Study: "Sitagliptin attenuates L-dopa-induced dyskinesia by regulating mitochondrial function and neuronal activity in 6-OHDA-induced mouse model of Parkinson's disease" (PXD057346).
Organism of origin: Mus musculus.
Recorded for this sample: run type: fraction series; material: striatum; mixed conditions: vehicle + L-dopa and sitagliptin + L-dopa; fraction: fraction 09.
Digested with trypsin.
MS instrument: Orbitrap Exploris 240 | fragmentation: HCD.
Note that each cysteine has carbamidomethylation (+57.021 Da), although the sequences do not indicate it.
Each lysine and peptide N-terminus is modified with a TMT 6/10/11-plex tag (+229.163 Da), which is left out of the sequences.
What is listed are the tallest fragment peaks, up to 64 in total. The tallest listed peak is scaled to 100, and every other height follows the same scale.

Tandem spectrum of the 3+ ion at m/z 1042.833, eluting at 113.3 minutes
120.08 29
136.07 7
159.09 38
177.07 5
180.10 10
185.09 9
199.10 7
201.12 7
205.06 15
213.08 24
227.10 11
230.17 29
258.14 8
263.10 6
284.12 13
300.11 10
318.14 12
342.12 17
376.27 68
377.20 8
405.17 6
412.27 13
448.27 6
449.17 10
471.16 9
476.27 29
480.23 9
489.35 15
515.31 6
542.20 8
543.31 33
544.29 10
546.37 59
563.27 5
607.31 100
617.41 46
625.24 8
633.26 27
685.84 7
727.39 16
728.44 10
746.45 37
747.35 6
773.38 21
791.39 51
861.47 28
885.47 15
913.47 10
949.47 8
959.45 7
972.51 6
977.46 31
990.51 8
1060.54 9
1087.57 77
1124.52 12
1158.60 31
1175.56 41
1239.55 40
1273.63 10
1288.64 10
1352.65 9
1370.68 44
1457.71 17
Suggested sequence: M(+15.99)VMPSWFDLM(+15.99)GLSPDAPEDEAGIK [confident]
Modified residues: oxidation on M1 and oxidation on M10
Chemical formula: C133[13C]8H218N28[15N]2O43S3
Theoretical neutral mass: 3125.5165 Da
Explained intensity: 96%
Bond coverage: 20 of 23
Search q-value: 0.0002
Species: Mus musculus
Neutral mass: 3125.477 Da
Annotation: 120.08 -> imm(F), 159.09 -> imm(W), 177.07 -> int. M(+15.99)G-CO, 185.09 -> int. PS, 199.10 -> int. PE-CO, 201.12 -> int. LS, 205.06 -> int. M(+15.99)G, 213.08 -> int. PD, 227.10 -> int. PE, 230.17 -> cleaved tag, 258.14 -> int. GLS, 263.10 -> int. FD, 284.12 -> int. PDA, 300.11 -> int. SPD, 318.14 -> int. LM(+15.99)G, 342.12 -> int. PED, 376.27 -> y1, 377.20 -> b1, 405.17 -> int. M(+15.99)GLS, 412.27 -> b2-CH4SO, 448.27 -> a2, 449.17 -> int. WFD, 471.16 -> int. PEDE, 476.27 -> b2, 489.35 -> y2, 542.20 -> int. PEDEA, 543.31 -> b3-CH4SO, 544.29 -> y8²⁺, 546.37 -> y3, 607.31 -> b3, 617.41 -> y4, 625.24 -> int. PDAPED, 633.26 -> int. PSWFD, 685.84 -> y11²⁺, 727.39 -> b5-CH4SO, 728.44 -> y5-H2O, 746.45 -> y5, 773.38 -> b5-H2O, 791.39 -> b5, 861.47 -> y6, 913.47 -> b6-CH4SO, 949.47 -> a6, 959.45 -> b6-H2O, 972.51 -> y7-H2O, 977.46 -> b6, 990.51 -> y7, 1060.54 -> b7-CH4SO, 1087.57 -> y8, 1124.52 -> b7, 1158.60 -> y9, 1175.56 -> b8-CH4SO, 1239.55 -> b8, 1273.63 -> y10, 1288.64 -> b9-CH4SO, 1352.65 -> b9, 1370.68 -> y11, 1457.71 -> y12